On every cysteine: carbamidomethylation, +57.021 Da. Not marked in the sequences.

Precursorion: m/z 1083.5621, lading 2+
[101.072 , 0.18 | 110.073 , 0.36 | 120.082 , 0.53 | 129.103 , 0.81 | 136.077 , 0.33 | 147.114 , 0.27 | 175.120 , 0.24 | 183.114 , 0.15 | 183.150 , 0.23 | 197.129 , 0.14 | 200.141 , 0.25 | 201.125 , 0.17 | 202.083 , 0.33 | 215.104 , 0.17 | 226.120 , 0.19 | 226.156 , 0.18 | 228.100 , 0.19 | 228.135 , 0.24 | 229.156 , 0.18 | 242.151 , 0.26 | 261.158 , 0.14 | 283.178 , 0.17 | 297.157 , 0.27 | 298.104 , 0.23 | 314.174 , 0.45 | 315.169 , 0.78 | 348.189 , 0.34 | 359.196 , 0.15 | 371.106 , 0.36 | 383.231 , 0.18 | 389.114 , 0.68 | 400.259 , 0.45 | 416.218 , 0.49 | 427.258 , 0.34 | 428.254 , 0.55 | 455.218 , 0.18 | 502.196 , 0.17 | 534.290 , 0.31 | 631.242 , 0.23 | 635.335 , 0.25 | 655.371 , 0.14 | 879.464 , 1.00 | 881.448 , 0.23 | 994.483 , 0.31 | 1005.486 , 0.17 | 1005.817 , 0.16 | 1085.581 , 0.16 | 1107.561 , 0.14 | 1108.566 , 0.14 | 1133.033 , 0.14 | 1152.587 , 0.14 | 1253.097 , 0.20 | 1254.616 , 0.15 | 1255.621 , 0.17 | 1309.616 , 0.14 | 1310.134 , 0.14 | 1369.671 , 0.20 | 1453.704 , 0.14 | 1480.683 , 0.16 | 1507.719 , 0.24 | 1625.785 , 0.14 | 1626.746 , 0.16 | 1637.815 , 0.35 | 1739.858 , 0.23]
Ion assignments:
m/z 147.114: y1 +K
m/z 261.158: y2 +N
m/z 348.189: y3 +S
m/z 534.290: y5 +SV
m/z 635.335: y6 +T
m/z 879.464: y8 +PF
m/z 994.483: y9 +D
m/z 1107.561: y10 +L
m/z 1369.671: y12 +DF
m/z 1625.785: y14 +QQ
m/z 201.125: b2 +IS
m/z 315.169: b3 +N
m/z 428.254: b4 +I
m/z 129.103: y1-18
m/z 1480.683: y13-17
m/z 183.114: b2-18
m/z 297.157: b3-18
m/z 400.259: a4
m/z 101.072: immonium Q
m/z 120.082: immonium F
m/z 1108.566: y10 isotope
Putative peptide: ISNILQQDFLDPFTSVSNK
Probability: 99%
Mass error: +4.2 ppm
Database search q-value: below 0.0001
Order not fixed by the main ion series: I1-S2, D8-F9, P12-F13, S15-V16

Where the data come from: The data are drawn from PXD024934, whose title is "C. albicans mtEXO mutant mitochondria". organism=Candida albicans. Experimental condition: material: isolated mitochondria; extract: FASP trypsin digest. The proteins underwent trypsin digestion. Tandem mass spectra were obtained on LTQ Orbitrap Elite by means of HCD fragmentation.